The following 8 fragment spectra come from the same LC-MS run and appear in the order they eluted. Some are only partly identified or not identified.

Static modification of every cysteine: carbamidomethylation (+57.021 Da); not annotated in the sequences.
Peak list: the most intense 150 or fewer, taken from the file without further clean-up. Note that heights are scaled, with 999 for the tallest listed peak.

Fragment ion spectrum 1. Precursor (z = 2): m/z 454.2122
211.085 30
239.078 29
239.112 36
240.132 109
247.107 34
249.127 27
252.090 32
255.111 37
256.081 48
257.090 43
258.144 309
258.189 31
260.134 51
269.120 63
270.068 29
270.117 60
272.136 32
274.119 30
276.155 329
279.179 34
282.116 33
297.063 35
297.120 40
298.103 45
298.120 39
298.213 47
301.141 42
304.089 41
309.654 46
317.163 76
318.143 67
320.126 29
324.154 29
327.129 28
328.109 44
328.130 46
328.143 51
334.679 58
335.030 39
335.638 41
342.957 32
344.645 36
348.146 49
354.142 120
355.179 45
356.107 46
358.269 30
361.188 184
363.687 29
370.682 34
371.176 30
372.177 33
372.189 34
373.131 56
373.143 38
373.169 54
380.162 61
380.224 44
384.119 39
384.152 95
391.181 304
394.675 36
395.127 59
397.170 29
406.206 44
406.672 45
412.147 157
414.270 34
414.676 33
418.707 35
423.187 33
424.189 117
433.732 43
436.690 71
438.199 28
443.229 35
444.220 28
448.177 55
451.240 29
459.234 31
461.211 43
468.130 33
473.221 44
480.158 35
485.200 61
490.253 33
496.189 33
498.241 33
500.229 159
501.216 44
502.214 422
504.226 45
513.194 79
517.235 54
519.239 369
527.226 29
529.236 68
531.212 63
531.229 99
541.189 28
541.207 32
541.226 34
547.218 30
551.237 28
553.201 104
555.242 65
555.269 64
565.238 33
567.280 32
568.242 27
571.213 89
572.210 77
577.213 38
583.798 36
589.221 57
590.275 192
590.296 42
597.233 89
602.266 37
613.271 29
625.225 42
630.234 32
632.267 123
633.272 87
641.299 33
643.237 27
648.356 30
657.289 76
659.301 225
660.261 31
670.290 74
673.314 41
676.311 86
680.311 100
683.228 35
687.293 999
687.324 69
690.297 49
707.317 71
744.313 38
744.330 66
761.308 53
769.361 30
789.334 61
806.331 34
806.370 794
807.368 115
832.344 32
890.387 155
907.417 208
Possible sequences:
- TFS[Dehydrated]AQDEK (90%)
Explained intensity: 35%
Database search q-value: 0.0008
Observed mass: 906.410 Da
Peak identities:
249.127 → b2
258.144 → y2-H2O
276.155 → y2
318.143 → b3
371.176 → b4-H2O
373.169 → y3-H2O
384.152 → int S[Dehydrated]AQD
391.181 → y3
394.675 → y7-H2O++
502.214 → y4-NH3
517.235 → b5
519.239 → y4
590.275 → y5
632.267 → b6
633.272 → b6 M+1
659.301 → y6
761.308 → b7
789.334 → y7-NH3
806.370 → y7
807.368 → y7 M+1
907.417 → parent

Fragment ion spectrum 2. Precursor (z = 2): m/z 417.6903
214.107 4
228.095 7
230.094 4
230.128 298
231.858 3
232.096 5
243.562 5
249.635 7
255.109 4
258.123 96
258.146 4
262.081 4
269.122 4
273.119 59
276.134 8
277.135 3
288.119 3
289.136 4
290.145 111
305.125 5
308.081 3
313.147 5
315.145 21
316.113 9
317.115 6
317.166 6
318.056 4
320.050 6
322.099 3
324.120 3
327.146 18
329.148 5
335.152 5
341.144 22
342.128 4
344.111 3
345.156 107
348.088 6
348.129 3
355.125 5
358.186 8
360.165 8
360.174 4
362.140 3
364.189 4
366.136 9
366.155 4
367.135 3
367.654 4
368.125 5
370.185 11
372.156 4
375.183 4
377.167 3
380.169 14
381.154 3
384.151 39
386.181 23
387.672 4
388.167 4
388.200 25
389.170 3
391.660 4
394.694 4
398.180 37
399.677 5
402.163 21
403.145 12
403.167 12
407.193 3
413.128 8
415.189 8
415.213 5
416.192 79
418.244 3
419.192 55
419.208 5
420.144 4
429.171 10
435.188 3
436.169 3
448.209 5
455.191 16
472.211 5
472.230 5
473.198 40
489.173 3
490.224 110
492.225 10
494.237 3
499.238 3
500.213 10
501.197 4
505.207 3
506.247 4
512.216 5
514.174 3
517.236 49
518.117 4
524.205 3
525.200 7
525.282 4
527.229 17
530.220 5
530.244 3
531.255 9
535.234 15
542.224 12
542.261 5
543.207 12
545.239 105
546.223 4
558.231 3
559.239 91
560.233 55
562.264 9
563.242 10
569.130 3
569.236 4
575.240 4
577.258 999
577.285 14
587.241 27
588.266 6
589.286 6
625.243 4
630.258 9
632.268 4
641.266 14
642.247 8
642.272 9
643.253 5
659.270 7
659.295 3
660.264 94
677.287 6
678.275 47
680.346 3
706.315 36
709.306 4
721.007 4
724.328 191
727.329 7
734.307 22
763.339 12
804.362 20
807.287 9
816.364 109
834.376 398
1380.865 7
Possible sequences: no reliable match
Observed mass: 833.366 Da

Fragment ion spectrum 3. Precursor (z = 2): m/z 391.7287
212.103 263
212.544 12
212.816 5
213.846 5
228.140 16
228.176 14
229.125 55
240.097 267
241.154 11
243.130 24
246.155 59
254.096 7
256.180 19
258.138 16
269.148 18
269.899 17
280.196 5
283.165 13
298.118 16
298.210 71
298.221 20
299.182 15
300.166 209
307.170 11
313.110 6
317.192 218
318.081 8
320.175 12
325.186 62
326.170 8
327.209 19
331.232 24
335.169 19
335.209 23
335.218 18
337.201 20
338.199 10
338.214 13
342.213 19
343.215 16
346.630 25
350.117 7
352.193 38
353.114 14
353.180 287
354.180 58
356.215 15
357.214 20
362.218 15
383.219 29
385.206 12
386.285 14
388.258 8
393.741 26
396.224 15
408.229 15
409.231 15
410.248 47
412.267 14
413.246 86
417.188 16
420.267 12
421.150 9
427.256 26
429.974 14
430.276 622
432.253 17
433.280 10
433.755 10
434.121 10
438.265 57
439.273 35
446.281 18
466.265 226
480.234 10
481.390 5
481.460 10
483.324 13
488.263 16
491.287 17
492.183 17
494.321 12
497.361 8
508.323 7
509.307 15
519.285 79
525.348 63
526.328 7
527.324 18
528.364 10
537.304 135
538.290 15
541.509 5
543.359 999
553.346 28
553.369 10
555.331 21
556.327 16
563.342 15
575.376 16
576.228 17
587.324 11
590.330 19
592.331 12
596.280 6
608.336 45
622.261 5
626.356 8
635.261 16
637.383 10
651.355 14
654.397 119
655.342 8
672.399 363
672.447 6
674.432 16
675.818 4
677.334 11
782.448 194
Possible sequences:
- QE[Dehydrated]IIAAR (65%)
Observed mass: 781.443 Da
Peak identities:
212.103 → a2
229.125 → y2-NH3
240.097 → b2
246.155 → y2
298.210 → int IIA
299.182 → y3-H2O
300.166 → y3-NH3
317.192 → y3
325.186 → a3
335.169 → b3-H2O
353.180 → b3
354.180 → b3 M+1
383.219 → parent-NH3++
412.267 → y4-H2O
413.246 → y4-NH3
430.276 → y4
466.265 → b4
509.307 → a5
519.285 → b5-H2O
526.328 → y5-NH3
537.304 → b5
543.359 → y5
590.330 → b6-H2O
608.336 → b6
654.397 → y6
782.448 → parent

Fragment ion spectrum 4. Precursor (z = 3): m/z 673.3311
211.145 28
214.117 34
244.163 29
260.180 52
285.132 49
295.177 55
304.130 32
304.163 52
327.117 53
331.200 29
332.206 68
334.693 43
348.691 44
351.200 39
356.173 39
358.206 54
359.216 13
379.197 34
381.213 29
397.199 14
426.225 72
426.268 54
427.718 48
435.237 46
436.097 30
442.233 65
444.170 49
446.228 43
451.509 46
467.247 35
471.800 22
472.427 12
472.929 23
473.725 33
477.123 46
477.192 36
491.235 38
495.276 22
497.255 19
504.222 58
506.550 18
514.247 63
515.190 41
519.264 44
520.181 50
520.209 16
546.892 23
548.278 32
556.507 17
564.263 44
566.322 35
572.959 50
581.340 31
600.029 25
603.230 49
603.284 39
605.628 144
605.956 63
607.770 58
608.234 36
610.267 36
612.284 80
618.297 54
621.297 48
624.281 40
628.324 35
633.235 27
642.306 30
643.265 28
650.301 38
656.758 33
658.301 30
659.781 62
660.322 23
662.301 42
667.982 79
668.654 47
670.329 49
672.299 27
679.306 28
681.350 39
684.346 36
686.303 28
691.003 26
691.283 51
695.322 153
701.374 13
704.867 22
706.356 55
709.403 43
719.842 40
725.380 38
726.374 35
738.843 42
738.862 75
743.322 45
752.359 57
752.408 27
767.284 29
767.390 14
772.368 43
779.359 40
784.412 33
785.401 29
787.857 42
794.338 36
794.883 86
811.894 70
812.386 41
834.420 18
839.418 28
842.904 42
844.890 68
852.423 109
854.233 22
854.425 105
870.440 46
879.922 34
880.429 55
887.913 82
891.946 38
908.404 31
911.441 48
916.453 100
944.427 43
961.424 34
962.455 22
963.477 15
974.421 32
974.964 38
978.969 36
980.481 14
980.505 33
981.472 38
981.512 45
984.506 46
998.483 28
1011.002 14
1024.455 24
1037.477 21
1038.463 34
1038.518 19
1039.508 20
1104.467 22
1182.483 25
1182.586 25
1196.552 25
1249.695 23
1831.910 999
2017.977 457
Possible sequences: unidentified
Observed mass: 2016.971 Da

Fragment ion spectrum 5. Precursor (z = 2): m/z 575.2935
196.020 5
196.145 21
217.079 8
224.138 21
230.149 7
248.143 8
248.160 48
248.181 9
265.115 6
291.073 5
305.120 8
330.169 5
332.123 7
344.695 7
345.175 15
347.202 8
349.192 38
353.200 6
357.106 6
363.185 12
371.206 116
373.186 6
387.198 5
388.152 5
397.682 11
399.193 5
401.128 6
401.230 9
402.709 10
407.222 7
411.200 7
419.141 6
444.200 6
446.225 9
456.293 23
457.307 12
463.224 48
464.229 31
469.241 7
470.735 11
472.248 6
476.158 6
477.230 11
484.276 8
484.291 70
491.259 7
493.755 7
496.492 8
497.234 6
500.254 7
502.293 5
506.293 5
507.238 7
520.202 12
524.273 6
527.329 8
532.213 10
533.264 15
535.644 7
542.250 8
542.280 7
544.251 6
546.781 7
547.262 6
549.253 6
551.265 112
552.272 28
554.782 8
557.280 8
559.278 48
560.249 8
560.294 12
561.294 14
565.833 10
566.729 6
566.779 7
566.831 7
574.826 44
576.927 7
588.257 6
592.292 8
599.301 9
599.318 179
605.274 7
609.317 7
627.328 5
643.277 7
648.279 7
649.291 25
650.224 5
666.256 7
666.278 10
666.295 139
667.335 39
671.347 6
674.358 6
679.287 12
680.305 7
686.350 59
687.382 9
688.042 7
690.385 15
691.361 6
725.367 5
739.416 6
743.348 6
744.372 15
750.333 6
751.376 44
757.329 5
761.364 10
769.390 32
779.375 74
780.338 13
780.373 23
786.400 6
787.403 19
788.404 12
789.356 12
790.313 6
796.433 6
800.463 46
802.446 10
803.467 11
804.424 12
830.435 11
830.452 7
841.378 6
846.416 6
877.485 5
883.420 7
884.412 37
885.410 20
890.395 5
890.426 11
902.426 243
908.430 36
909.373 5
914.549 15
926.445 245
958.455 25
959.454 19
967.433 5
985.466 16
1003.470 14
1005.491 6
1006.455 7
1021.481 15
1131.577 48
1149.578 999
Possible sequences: no peptide assigned
Observed mass: 1148.572 Da

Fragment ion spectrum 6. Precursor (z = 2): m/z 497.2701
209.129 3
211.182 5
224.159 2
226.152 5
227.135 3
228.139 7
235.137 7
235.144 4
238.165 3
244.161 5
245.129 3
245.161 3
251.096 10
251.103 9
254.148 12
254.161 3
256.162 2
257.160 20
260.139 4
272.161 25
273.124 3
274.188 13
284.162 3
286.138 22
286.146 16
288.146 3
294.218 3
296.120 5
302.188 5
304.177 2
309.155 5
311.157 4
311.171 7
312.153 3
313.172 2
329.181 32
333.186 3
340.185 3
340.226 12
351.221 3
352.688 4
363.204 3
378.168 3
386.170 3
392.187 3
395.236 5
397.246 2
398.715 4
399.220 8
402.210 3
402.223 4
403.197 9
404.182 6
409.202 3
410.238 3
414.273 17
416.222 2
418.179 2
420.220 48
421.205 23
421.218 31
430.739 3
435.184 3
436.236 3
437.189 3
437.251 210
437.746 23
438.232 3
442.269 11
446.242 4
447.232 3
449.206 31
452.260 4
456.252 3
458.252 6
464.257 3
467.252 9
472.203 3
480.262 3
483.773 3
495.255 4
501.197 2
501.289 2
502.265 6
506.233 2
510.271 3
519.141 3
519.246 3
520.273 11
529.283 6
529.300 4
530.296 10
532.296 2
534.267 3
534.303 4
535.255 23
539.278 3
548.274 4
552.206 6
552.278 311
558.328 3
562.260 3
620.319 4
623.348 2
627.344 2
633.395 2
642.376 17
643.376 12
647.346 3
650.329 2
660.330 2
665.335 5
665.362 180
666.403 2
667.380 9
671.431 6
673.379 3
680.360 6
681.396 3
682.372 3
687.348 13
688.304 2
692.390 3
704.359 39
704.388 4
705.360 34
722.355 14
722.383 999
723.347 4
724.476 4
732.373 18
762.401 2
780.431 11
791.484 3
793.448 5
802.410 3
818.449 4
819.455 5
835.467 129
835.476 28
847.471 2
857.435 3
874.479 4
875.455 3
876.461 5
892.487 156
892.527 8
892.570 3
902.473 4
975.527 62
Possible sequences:
- TGLGLDYVR (99%)
Explained intensity: 75%
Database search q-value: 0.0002
Observed mass: 992.526 Da
Peak identities:
254.148 → b3-H2O
257.160 → y2-NH3
272.161 → b3
274.188 → y2
286.138 → int GLD
311.171 → b4-H2O
329.181 → b4
333.186 → y5++
352.688 → y6-H2O++
378.168 → int DYV
414.273 → a5
420.220 → y3-NH3
437.251 → y3
437.746 → y8-H2O++
438.232 → y8-NH3++
442.269 → b5
449.206 → int GLDY
534.267 → y4-H2O
535.255 → y4-NH3
539.278 → b6-H2O
552.278 → y4
647.346 → y5-H2O
665.362 → y5
722.383 → y6
835.467 → y7
874.479 → y8-H2O
875.455 → y8-NH3
892.487 → y8

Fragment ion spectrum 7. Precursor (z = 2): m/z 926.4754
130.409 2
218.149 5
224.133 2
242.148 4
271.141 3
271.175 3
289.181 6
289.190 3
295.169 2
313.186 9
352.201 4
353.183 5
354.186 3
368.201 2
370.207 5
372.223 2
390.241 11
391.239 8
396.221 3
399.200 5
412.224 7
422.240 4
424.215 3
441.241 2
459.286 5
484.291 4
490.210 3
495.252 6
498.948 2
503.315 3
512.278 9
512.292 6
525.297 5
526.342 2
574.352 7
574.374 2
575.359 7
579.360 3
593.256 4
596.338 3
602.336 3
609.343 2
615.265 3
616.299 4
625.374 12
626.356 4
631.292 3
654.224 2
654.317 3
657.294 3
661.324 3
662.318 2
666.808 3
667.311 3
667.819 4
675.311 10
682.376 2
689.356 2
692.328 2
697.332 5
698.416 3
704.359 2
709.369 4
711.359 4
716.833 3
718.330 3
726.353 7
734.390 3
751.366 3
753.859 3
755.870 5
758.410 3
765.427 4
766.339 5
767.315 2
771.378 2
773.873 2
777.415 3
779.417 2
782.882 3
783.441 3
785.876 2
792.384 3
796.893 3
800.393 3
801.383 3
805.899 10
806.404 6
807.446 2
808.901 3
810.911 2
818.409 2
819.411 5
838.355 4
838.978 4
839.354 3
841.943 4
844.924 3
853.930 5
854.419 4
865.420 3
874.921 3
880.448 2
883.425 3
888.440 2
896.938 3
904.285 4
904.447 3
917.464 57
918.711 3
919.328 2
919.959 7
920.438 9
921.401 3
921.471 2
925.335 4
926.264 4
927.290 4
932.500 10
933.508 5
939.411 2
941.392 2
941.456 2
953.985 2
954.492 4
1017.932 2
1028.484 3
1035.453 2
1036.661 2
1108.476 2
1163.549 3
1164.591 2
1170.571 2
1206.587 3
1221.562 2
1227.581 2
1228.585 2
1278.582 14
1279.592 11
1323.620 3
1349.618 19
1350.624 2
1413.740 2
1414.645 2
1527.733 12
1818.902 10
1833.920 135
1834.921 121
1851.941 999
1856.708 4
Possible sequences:
- QIAGAALGTDGSVDAITAAK with a sodium ion in place of a proton (+21.982 Da); the site is not settled (40%)
Observed mass: 1850.936 Da
Peak identities:
218.149 → y2
242.148 → b2
271.175 → y3-H2O
289.190 → y3
295.169 → b3-H2O
313.186 → b3
352.201 → b4-H2O
353.183 → b4-NH3
370.207 → b4
372.223 → y4-H2O
390.241 → y4
424.215 → b5-NH3
441.241 → b5
495.252 → b6-NH3
503.315 → y5
512.278 → b6
574.352 → y6
625.374 → b7
662.318 → y14-NH3++
682.376 → b8
765.427 → b9-H2O
783.441 → b9
796.893 → y18-H2O++
805.899 → y18++
806.404 → y18++ M+1
853.930 → y19-NH3++
917.464 → parent-H2O++
920.438 → b10
932.500 → y10
933.508 → y10 M+1
1163.549 → b13
1170.571 → y12
1227.581 → y13
1228.585 → y13 M+1
1278.582 → b14
1279.592 → b14 M+1
1323.620 → y14-NH3
1349.618 → b15
1350.624 → b15 M+1
1851.941 → parent

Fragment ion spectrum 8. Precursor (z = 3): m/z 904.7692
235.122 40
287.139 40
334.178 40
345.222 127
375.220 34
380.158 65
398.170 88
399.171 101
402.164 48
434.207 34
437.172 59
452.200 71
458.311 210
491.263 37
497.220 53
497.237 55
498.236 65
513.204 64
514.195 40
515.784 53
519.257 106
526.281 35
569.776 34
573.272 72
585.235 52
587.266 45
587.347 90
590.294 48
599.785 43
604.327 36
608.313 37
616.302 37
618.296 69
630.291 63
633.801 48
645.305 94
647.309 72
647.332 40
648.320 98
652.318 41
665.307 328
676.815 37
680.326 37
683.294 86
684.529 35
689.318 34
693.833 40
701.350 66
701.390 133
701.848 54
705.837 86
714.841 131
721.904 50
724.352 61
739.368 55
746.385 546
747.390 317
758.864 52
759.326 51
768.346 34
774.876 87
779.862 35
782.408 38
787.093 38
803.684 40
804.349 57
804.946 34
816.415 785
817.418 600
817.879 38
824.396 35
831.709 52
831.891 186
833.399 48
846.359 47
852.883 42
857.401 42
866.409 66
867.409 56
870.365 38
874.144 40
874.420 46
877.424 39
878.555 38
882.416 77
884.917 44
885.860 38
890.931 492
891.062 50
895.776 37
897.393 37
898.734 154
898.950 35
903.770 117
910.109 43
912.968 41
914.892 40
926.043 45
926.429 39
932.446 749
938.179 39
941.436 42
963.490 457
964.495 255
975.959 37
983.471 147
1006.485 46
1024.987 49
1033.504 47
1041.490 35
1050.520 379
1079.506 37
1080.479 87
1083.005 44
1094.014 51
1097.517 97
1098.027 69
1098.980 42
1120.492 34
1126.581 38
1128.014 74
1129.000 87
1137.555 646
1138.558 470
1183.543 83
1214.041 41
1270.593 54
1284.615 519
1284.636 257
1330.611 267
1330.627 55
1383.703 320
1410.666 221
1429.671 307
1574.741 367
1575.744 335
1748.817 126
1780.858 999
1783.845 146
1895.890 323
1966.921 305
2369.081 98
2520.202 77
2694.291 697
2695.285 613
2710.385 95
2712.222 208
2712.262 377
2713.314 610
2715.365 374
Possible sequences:
- KDQFQVADPN[Deamidated]GQVFSSFDNEIGLR (85%)
- KDQFQVADPNGQ[Deamidated]VFSSFDNEIGLR (10%)
Too few site-determining ions to place the modification firmly.
Explained intensity: 53%
Observed mass: 2711.286 Da
Peak identities (best match):
334.178 → int VFS
345.222 → y3
398.170 → int PN[Deamidated]GQ
458.311 → y4
491.263 → a4
497.237 → int PN[Deamidated]GQV
519.257 → b4
587.347 → y5
630.291 → b5-NH3
633.801 → y11-H2O++
647.309 → b5
665.307 → b12++
701.390 → y6
705.837 → b13-H2O++
714.841 → b13++
746.385 → b6
747.390 → b6 M+1
779.862 → b14-NH3++
816.415 → y7
817.418 → y7 M+1
831.891 → b15++
833.399 → y15-H2O++
866.409 → b16-H2O++
882.416 → y16-NH3++
890.931 → y16++
932.446 → b8
963.490 → y8
964.495 → y8 M+1
1024.987 → y19-NH3++
1033.504 → y19++
1050.520 → y9
1097.517 → y20++
1098.027 → y20++ M+1
1128.014 → b20++
1137.555 → y10
1138.558 → y10 M+1
1183.543 → b11-H2O
1284.615 → y11
1383.703 → y12
1410.666 → b13-H2O
1780.858 → y16
1895.890 → y17
1966.921 → y18
2520.202 → b23-H2O

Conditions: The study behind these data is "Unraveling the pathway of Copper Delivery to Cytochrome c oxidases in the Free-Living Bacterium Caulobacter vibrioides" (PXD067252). Taxonomy: Caulobacter vibrioides NA1000. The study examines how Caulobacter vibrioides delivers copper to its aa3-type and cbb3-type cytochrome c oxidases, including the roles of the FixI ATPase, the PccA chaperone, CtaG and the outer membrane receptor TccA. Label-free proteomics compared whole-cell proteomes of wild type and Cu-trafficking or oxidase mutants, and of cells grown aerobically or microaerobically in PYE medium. Conditions of this sample: strain: NA1000; material: whole cells. The proteins were cleaved with trypsin. The spectra were recorded on timsTOF Pro.